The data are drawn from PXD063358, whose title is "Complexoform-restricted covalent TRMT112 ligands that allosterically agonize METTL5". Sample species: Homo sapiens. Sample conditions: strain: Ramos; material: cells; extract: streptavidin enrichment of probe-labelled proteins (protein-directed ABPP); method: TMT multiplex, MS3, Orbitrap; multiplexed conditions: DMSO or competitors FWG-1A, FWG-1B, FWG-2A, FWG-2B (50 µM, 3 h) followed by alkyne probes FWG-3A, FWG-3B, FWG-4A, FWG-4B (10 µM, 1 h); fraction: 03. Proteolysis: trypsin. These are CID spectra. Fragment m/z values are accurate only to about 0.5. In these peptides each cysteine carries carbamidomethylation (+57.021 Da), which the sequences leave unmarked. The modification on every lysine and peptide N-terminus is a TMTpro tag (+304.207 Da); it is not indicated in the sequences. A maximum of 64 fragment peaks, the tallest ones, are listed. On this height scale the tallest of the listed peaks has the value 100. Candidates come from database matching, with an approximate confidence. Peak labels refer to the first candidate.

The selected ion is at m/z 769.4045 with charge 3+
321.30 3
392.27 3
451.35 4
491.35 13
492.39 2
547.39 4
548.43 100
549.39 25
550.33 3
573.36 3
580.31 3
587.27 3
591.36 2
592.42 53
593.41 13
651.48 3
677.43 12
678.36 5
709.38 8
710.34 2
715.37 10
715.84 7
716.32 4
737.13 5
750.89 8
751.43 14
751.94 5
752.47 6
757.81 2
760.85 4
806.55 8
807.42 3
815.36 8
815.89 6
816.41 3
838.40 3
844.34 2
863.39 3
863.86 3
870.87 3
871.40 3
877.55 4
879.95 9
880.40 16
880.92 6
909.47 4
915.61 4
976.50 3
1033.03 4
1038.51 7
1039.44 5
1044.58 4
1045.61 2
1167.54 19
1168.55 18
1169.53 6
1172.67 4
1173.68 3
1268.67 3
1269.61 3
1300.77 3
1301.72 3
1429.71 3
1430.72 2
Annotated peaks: y1 +K at 451.35; y2 +P at 548.43; y3 +E at 677.43; y4 +E at 806.55; y5 +A at 877.55; y10^2 at 760.85; b1 +S at 392.27; b2 +V at 491.35; b3 +T at 592.42; b6 +PPE at 915.61; b7 +E at 1044.58; b8 +Q at 1172.67; b9 +Q at 1300.77; b10 +E at 1429.71; b10^2 at 715.37; b11^2 +A at 750.89; b13^2 +EE at 880.40; b2 iso1 at 492.39; y2 iso1 at 549.39; b3 iso1 at 593.41; y3 iso1 at 678.36; y4 iso1 at 807.42; b7 iso1 at 1045.61; b8 iso1 at 1173.68; b9 iso1 at 1301.72; b10 iso1 at 1430.72
Possible sequences:
1) SVTPPEEQQEAEEPK, 99%
Modifications: only the fixed ones
Calculated mass: 2305.1935 Da
Share of listed intensity explained: 61%
Cleavages seen: 13 of 14
Protein match: M-phase inducer phosphatase 2 (CDC25B, P30305)
Residues: 353-367
Protein's organism: Homo sapiens
Neutral mass: 2305.192 Da
Residues the ladder does not order: none